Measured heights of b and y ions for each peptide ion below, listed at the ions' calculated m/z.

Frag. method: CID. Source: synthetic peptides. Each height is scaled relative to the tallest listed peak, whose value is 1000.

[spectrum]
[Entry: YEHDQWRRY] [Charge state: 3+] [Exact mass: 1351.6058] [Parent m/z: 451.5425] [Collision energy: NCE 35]
|idx|mz|Intensity|Annotation|
|:---|:---|:---|:---|
|1|182.081|550|y1|
|2|247.645|10|y3(2+)|
|3|293.113|70|b2|
|4|338.182|90|y2|
|5|340.685|40|y4(2+)|
|6|404.714|200|y5(2+)|
|7|430.172|50|b3|
|8|462.228|120|y6(2+)|
|9|530.757|1000|y7(2+)|
|10|545.199|50|b4|
|11|586.273|80|b8(2+)|
|12|595.279|290|y8(2+)|

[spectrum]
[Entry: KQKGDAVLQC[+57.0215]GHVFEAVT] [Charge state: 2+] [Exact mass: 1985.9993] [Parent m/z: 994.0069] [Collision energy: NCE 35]
|idx|mz|Intensity|Annotation|
|:---|:---|:---|:---|
|1|557.304|30|b5|
|2|628.341|10|b6|
|3|661.835|10|b12(2+)|
|4|665.350|30|y6|
|5|711.370|40|b13(2+)|
|6|727.410|70|b7|
|7|784.904|70|b14(2+)|
|8|801.883|10|y15(2+)|
|9|802.409|20|y7|
|10|840.494|80|b8|
|11|849.425|130|b15(2+)|
|12|859.431|20|y8|
|13|865.930|20|y16(2+)|
|14|884.944|250|b16(2+)|
|15|929.959|80|y17(2+)|
|16|934.478|1000|b17(2+)|
|17|968.552|60|b9|
|18|1019.461|20|y9|
|19|1128.583|30|b10|
|20|1147.520|20|y10|
|21|1185.604|10|b11|
|22|1260.604|60|y11|
|23|1322.663|30|b12|
|24|1421.732|50|b13|
|25|1430.710|50|y13|
|26|1602.758|20|y15|
|27|1730.853|10|y16|

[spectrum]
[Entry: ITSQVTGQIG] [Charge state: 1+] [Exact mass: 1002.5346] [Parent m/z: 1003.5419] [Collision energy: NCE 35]
|idx|mz|Intensity|Annotation|
|:---|:---|:---|:---|
|1|475.251|30|y5|
|2|529.298|50|b5|
|3|574.320|30|y6|
|4|630.346|30|b6|
|5|687.367|60|b7|
|6|702.378|40|y7|
|7|789.410|30|y8|
|8|815.426|400|b8|
|9|928.510|1000|b9|

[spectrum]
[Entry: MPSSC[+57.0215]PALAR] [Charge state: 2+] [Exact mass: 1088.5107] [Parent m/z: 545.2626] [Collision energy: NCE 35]
|idx|mz|Intensity|Annotation|
|:---|:---|:---|:---|
|1|175.119|20|y1|
|2|229.101|80|b2|
|3|246.156|60|y2|
|4|264.169|20|y5(2+)|
|5|316.133|50|b3|
|6|344.184|70|y6(2+)|
|7|359.240|40|y3|
|8|403.165|40|b4|
|9|430.277|30|y4|
|10|431.216|60|y8(2+)|
|11|479.742|1000|y9(2+)|
|12|527.330|600|y5|
|13|563.195|70|b5|
|14|687.361|160|y6|
|15|731.285|10|b7|
|16|774.393|150|y7|
|17|844.369|80|b8|
|18|861.425|370|y8|
|19|915.406|30|b9|
|20|958.477|220|y9|

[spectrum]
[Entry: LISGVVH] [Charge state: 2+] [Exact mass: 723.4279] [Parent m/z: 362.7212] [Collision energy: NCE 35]
|idx|mz|Intensity|Annotation|
|:---|:---|:---|:---|
|1|227.175|510|b2|
|2|306.179|10|y6(2+)|
|3|314.207|30|b3|
|4|354.214|520|y3|
|5|411.235|40|y4|
|6|498.267|1000|y5|
|7|611.351|20|y6|

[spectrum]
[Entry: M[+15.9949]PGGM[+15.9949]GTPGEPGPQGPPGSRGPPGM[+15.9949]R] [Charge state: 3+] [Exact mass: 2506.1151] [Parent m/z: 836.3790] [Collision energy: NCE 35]
|idx|mz|Intensity|Annotation|
|:---|:---|:---|:---|
|1|506.174|27|b5|
|2|563.195|54|b6|
|3|591.296|54|y12(2+)|
|4|630.303|14|y6|
|5|664.243|68|b7|
|6|703.852|27|y14(2+)|
|7|761.296|14|b8|
|8|780.889|771|y16(2+)|
|9|818.317|95|b9|
|10|873.921|41|y18(2+)|
|11|922.447|1000|y19(2+)|
|12|930.457|27|y9|
|13|947.360|68|b10|
|14|972.971|68|y20(2+)|
|15|1001.482|203|y21(2+)|
|16|1074.999|54|y22(2+)|
|17|1101.434|14|b12|
|18|1103.510|95|y23(2+)|
|19|1132.021|81|y24(2+)|
|20|1180.547|41|y25(2+)|

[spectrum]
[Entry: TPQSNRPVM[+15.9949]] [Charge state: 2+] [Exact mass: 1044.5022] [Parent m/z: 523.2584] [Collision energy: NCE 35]
|idx|mz|Intensity|Annotation|
|:---|:---|:---|:---|
|1|166.053|150|y1|
|2|199.108|70|b2|
|3|265.122|20|y2|
|4|327.166|30|b3|
|5|360.179|40|y6(2+)|
|6|362.174|180|y3|
|7|391.201|30|b7(2+)|
|8|414.198|50|b4|
|9|424.208|220|y7(2+)|
|10|440.735|180|b8(2+)|
|11|472.735|1000|y8(2+)|
|12|518.276|30|y4|
|13|632.318|160|y5|
|14|684.342|150|b6|
|15|719.350|420|y6|
|16|847.409|160|y7|
|17|880.464|210|b8|

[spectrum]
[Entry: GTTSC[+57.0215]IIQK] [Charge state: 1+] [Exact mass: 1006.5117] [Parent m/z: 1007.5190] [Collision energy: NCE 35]
|idx|mz|Intensity|Annotation|
|:---|:---|:---|:---|
|1|347.156|67|b4|
|2|388.255|1000|y3|
|3|501.340|578|y4|
|4|507.187|133|b5|
|5|620.271|556|b6|
|6|661.370|645|y5|
|7|733.355|822|b7|
|8|748.402|689|y6|
|9|849.450|556|y7|
|10|861.413|600|b8|
|11|950.498|89|y8|

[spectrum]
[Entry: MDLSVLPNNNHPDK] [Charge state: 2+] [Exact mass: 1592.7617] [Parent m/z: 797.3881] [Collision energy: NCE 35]
|idx|mz|Intensity|Annotation|
|:---|:---|:---|:---|
|1|247.075|20|b2|
|2|359.193|60|y3|
|3|360.159|40|b3|
|4|447.191|20|b4|
|5|468.220|30|y8(2+)|
|6|496.251|10|y4|
|7|524.762|30|y9(2+)|
|8|546.259|70|b5|
|9|574.296|10|y10(2+)|
|10|610.294|10|y5|
|11|617.812|50|y11(2+)|
|12|659.343|70|b6|
|13|674.354|230|y12(2+)|
|14|724.337|20|y6|
|15|731.868|20|y13(2+)|
|16|838.380|20|y7|
|17|935.433|1000|y8|
|18|1048.517|400|y9|
|19|1147.585|60|y10|
|20|1234.617|40|y11|
|21|1235.584|120|b11|
|22|1447.663|10|b13|